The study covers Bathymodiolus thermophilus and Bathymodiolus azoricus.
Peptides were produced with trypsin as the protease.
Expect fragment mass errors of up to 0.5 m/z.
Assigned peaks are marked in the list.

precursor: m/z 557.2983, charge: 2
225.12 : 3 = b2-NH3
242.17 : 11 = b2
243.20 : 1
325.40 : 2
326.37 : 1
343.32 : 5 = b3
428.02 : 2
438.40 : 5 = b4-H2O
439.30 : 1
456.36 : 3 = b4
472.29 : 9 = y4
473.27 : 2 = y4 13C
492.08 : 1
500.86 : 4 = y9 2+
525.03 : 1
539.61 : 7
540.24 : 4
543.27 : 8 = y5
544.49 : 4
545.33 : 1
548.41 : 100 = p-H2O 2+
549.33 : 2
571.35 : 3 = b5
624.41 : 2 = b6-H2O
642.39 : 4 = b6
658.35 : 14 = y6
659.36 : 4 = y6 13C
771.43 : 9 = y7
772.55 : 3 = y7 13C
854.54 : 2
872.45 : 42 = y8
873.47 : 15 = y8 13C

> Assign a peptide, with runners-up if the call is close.
IQTLDAPAER 99%

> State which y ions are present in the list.
y4, y5, y6, y7, y8 and y9.

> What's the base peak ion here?
Ion p-H2O 2+ is the peak at m/z 548.41: the whole peptide after loss of water.

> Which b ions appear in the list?
b2, b3, b4, b5 and b6.